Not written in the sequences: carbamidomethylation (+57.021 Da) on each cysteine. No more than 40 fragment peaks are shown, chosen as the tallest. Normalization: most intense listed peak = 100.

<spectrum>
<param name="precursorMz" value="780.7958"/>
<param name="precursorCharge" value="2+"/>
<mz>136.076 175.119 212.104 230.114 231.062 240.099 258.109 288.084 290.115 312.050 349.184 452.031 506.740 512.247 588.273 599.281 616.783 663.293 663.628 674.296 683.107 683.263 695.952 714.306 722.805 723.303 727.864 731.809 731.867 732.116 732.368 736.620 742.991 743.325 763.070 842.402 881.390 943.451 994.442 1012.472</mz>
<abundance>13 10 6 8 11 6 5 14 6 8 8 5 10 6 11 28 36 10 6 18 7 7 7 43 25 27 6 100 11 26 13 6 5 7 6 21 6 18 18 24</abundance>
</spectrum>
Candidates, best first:
  DDGYS(+79.97)TKDSYSSR	98%
Mods: phosphorylation on S5 | Elemental formula: C60H90N17O30P | Monoisotopic mass: 1559.5777 Da | Precursor mass error: -0.4 ppm | Share of listed intensity explained: 61% | Order taken from the database: Y4-S5
Fragment matches:
mz,ion
731.809,prec-H3PO4++
714.306,y6+
616.783,y11-H3PO4++
599.281,y5+
1012.472,y9-H3PO4+
842.402,y7+
943.451,y8+
674.296,y12-H3PO4++
288.084,b3+
136.076,Y immonium
231.062,b2+
588.273,y10-H3PO4++
175.119,y1+
506.740,y9-H3PO4++
349.184,y3+
512.247,y4+

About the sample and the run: Species in the dataset: Saccharomyces cerevisiae and Homo sapiens. Recorded for this sample: extract: phosphopeptides (Fe(III)-IMAC enrichment). Instrument for these spectra: Orbitrap Fusion Lumos.